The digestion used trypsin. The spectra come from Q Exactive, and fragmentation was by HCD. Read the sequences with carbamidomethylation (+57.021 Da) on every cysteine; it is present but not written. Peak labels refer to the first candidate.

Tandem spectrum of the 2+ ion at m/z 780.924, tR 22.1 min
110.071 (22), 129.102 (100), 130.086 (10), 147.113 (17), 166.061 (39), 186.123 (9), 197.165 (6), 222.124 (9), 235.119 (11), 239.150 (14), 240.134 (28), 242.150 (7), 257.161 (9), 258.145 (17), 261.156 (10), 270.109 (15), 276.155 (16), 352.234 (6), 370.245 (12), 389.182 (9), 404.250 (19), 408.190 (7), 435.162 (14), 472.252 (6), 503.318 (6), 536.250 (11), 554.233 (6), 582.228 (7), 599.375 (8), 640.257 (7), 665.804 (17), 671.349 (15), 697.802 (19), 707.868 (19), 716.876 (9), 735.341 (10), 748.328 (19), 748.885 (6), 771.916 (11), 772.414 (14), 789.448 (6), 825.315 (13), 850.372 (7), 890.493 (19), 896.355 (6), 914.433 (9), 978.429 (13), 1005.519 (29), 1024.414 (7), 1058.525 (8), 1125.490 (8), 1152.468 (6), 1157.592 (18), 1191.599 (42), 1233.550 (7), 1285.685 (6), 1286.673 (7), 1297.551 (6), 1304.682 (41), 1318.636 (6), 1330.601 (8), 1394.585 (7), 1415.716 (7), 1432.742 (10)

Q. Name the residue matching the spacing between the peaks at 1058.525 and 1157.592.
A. The residue matching the gap of 99.067 is valine (V), residue mass 99.068.

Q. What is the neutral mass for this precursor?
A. In daltons, 1559.833, from (m/z − 1.00728) × 2.

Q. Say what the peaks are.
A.
- 147.113: y1 +K
- 276.155: y2 +E
- 404.250: y3 +K
- 503.318: y4 +V
- 789.448: y7 +ANT
- 890.493: y8 +T
- 1005.519: y9 +D
- 1191.599: y10 +W
- 1304.682: y11 +L
- 1432.742: y12 +Q
- 716.876: y12²⁺
- 257.161: b2 +KQ
- 370.245: b3 +L
- 671.349: b5 +WD
- 1058.525: b9
- 1157.592: b10 +V
- 1285.685: b11 +K
- 707.868: b12²⁺ +E
- 129.102: y1-H2O
- 130.086: y1-NH3
- 258.145: y2-H2O
- 1286.673: y11-H2O
- 1415.716: y12-NH3
- 239.150: b2-H2O
- 240.134: b2-NH3
- 352.234: b3-H2O
- 771.916: p-H2O²⁺
- 242.150: internal QL
- 772.414: p-H2O²⁺ isotope

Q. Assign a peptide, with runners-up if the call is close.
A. KQLWDTANTVKEK 99%

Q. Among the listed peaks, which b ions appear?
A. b2, b3, b5, b9, b10, b11 and b12.